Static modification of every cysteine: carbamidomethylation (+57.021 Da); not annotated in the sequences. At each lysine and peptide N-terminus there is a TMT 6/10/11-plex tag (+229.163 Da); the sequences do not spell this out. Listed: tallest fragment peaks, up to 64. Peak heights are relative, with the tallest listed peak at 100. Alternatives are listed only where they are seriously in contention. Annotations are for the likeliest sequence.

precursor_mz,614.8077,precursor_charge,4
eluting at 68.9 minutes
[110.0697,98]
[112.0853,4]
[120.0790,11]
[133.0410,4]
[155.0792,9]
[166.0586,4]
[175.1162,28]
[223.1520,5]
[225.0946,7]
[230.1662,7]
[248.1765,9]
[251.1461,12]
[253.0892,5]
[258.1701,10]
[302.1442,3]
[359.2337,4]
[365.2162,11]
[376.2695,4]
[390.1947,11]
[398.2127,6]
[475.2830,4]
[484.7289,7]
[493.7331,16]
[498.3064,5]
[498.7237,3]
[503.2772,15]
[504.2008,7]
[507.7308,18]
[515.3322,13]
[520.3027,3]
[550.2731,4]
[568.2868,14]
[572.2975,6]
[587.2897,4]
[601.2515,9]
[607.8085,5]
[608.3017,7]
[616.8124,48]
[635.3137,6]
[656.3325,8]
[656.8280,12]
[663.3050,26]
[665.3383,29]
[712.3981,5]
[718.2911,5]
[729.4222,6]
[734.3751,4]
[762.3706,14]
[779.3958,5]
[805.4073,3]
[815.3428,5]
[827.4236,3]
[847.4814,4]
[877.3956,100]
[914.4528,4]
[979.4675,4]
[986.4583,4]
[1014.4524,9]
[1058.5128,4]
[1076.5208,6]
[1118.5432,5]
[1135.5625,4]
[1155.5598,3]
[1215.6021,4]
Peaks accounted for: y1 = 175.12, y4 = 515.33, y4++ = 258.17, y6 = 729.42, y6++ = 365.22, y10 = 1135.56, y10++ = 568.29, y11++ = 616.81, y12++ = 665.34, b1 = 390.19, b2 = 503.28, b3 = 663.31, b4 = 762.37, b5 = 877.40, b6 = 1014.45, b6++ = 507.73, y4-NH3 = 498.31, y6-NH3 = 712.40, y7-NH3 = 827.42, y8-NH3 = 914.45, y10-NH3 = 1118.54, y11-NH3 = 1215.60, y11-H2O++ = 607.81, y11-NH3++ = 608.30, y12-H2O++ = 656.33, y12-NH3++ = 656.83, b6-H2O++ = 498.72, a2 = 475.28, a3 = 635.31, a4 = 734.38, a6 = 986.46, internal-PG = 155.08, internal-HL-CO = 223.15, internal-DH-CO = 225.09, internal-HL = 251.15, internal-DH = 253.09, internal-PGF = 302.14, internal-PGFSD = 504.20, internal-PPGFSD = 601.25, imm H = 110.07, imm R-NH3 = 112.09, imm F = 120.08, imm C(cam) = 133.04, tag ion = 230.17
Peptide matches:
- CLCVDHLPPGFSDVDALRR - 99%
Molecular formula: C103[13C]4H171N30[15N]O31S2
Precursor error: -11.6 ppm
Neutral mass: 2455.202 Da
Order taken from the database: G10-D13, V14-D15, A16-R18

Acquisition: The biological material was derived from Mus musculus. Recorded for this sample: run type: fraction series; material: striatum; mixed conditions: vehicle + L-dopa and sitagliptin + L-dopa; fraction: fraction 03. The proteins were cleaved with trypsin. The instrument in this experiment was Orbitrap Exploris 240; ions were fragmented by HCD.